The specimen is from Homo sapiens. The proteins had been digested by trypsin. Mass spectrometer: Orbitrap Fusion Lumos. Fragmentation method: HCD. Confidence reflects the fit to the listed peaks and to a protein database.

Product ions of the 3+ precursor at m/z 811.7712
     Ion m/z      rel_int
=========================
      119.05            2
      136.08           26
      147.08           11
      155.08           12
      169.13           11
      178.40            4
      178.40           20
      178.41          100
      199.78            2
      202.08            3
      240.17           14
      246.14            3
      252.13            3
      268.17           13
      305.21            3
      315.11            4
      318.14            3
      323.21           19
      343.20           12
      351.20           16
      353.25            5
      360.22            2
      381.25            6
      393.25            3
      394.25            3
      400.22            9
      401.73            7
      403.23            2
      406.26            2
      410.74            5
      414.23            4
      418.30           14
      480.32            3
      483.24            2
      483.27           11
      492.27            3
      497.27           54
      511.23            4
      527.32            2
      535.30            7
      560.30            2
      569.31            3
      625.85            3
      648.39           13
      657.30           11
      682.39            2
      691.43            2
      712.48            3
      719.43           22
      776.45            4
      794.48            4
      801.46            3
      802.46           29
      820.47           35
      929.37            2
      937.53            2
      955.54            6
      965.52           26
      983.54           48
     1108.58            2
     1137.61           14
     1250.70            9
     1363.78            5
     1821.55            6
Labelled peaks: 147.08 y1 | 246.14 y2 | 343.20 y3 | 400.22 y4 | 497.27 y5 | 657.30 y6 | 406.26 b1 | 535.30 b2 | 648.39 b3 | 719.43 b4 | 820.47 b5 | 983.54 b6 | 1137.61 b8 | 1250.70 b9 | 1363.78 b10 | 802.46 b5-H2O | 965.52 b6-H2O | 691.43 a4 | 955.54 a6 | 155.08 int PG | 202.08 int SN | 252.13 int PGP | 268.17 int PGI | 315.11 int C[Carbamidomethyl]PG | 318.14 int YPG | 351.20 int PGPV | 381.25 int PGII | 414.23 int IVSN | 480.32 int PGIIV | 136.08 imm(Y) | 305.21 cleaved tag
Ranked matches:
- [TMTpro]-TELATYPGIIVSNIC[Carbamidomethyl]PGPVQ (99%)
Mods: a TMTpro tag on the N-terminus and carbamidomethylation on C15
Formula: C103[13C]7H178N24[15N]2O33S
Monoisotopic mass: 2432.2946 Da
Precursor mass error: -1.2 ppm
Explained intensity: 60%
Bonds covered: 15 of 19
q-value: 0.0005
Taxon: Homo sapiens
Observed mass: 2432.292 Da
Peptide ends: one end was not made by the enzyme
Order not fixed by the main ion series: P7-G8, V11-I14